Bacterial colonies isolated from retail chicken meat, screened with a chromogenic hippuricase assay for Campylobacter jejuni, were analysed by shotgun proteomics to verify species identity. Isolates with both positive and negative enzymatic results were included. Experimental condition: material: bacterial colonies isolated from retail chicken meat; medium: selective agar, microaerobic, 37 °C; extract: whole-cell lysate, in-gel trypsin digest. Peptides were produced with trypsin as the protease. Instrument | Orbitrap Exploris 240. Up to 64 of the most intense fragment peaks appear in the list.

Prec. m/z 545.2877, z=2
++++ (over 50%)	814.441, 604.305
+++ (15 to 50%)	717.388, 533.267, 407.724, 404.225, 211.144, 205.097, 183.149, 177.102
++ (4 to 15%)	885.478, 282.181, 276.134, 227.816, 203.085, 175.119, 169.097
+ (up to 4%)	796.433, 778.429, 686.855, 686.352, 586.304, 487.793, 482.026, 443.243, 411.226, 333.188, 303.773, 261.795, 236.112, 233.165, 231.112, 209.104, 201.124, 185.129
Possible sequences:
  GFAPIAEATGR - 99%
Formula: C48H76N14O15 | Precursor error: -0.6 ppm | Share of listed intensity explained: 91% | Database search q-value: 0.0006 | Residues whose order the peaks leave open: G1-F2, T9-G10
Interpreted peaks: 169.097 AP internal | 175.119 y1 | 177.102 a2 | 183.149 PI-CO internal | 185.129 IA internal | 205.097 b2 | 211.144 PI internal | 276.134 b3 | 282.181 API internal | 333.188 y3 | 404.225 y4 | 407.724 y8(2+) | 411.226 PIAE internal | 443.243 y9(2+) | 533.267 y5 | 604.305 y6 | 686.352 b7 | 717.388 y7 | 796.433 y8-H2O | 814.441 y8 | 885.478 y9